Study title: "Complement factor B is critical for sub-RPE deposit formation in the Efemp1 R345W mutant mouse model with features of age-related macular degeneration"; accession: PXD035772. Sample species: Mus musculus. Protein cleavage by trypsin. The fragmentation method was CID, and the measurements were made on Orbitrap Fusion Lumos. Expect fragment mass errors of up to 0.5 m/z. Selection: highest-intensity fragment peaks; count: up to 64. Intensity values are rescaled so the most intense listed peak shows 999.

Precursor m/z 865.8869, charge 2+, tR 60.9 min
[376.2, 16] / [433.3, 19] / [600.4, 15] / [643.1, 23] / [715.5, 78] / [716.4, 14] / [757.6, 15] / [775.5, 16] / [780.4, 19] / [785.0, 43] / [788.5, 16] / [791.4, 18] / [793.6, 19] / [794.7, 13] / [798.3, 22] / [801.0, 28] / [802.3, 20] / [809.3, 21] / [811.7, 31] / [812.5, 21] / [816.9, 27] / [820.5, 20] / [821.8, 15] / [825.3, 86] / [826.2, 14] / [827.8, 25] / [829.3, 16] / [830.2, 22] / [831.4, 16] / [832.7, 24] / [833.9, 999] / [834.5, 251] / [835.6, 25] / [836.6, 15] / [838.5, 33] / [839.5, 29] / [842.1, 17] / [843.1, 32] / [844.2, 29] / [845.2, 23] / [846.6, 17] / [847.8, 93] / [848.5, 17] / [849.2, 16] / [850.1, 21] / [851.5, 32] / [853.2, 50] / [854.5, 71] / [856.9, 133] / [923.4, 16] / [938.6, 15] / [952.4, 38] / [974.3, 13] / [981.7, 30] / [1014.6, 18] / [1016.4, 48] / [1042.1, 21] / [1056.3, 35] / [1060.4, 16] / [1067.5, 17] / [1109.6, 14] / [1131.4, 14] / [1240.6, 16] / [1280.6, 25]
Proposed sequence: (tmt)-QLEDM(ox)NAYC(cam)GER
Confidence in the match: weak, 60%
Could also be: nothing close
Measured neutral mass: 1729.759 Da
Matched peaks: 1016.4 y8; 715.5 b4; 834.5 a5; 856.9 prec-H2O(2+); 716.4 b4 iso1